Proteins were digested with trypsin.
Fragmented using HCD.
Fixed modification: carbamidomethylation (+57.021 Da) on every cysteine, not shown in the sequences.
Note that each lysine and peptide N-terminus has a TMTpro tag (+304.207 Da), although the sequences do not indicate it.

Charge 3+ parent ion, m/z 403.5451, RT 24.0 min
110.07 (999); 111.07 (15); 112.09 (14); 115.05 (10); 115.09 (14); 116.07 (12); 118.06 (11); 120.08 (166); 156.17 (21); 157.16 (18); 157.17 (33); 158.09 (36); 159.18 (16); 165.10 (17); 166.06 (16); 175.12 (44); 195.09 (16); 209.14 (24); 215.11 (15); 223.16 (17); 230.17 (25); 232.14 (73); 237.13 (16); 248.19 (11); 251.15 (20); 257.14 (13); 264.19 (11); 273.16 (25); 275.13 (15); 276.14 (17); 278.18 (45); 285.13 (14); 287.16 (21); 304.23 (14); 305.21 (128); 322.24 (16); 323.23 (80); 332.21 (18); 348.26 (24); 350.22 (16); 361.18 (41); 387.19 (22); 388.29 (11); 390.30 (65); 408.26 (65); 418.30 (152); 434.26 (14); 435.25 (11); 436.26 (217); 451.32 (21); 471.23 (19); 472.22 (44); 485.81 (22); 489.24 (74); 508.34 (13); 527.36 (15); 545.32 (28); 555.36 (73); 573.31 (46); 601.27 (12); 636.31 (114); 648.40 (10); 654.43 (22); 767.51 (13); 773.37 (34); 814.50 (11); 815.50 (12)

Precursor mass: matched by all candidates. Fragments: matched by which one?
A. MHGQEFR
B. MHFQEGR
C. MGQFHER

Candidate B.

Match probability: 0.99
Identified fragments: imm(H) = 110.07; b1 = 436.26; imm(F) = 120.08; whole tag = 305.21; y5 = 636.31; y4 = 489.24; y2 = 232.14; a1 = 408.26; b2 = 573.31; y4-NH3 = 472.22; y1 = 175.12; y3 = 361.18; y1-NH3 = 158.09; y6 = 773.37; a2 = 545.32; y6²⁺ = 387.19; b2²⁺ = 287.16; y4-H2O = 471.23; internal FQ = 276.14; y2-NH3 = 215.11; internal HF = 285.13; imm(R-NH3) = 112.09; internal HF-CO = 257.14